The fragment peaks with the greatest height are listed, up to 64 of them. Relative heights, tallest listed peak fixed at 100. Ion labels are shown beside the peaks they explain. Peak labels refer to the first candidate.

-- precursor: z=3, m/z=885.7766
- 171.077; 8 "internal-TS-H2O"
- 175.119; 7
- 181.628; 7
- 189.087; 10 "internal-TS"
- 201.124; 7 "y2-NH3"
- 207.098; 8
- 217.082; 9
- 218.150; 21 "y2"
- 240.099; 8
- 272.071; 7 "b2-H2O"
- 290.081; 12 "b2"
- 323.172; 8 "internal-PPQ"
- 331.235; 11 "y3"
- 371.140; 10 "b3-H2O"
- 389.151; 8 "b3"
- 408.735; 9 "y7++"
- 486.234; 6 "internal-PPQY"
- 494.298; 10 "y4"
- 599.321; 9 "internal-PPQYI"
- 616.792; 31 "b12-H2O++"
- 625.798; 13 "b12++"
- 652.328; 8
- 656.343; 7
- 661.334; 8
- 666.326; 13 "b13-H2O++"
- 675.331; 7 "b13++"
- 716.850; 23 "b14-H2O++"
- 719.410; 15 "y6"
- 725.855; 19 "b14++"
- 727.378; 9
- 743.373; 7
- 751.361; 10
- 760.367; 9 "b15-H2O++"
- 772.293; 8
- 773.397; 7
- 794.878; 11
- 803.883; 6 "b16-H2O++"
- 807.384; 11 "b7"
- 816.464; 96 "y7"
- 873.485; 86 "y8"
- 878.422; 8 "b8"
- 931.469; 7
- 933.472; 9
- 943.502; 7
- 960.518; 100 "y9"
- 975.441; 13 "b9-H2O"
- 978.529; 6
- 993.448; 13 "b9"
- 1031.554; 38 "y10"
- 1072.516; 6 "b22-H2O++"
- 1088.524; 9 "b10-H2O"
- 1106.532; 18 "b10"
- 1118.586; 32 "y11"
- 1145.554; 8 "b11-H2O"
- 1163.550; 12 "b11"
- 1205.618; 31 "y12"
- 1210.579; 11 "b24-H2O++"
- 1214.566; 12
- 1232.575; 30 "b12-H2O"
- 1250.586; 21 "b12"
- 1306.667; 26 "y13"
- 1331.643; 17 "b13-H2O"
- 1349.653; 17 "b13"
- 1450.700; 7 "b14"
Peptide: EC(cam)VAPHIADIGSVTSSASGPPQYIAK (99%)
Modified residues: carbamidomethylation on C2 | Calculated monoisotopic mass: 2654.3010 Da | Precursor error: +2.6 ppm | Observed mass: 2654.308 Da | Order taken from the database: E1-C2, A4-I7, P21-Q22, A25-K26

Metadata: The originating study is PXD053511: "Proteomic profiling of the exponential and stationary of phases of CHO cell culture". Sampled organism(s): Cricetulus griseus. Digested with trypsin. Instrument used: Orbitrap Eclipse. Fragmentation used: HCD.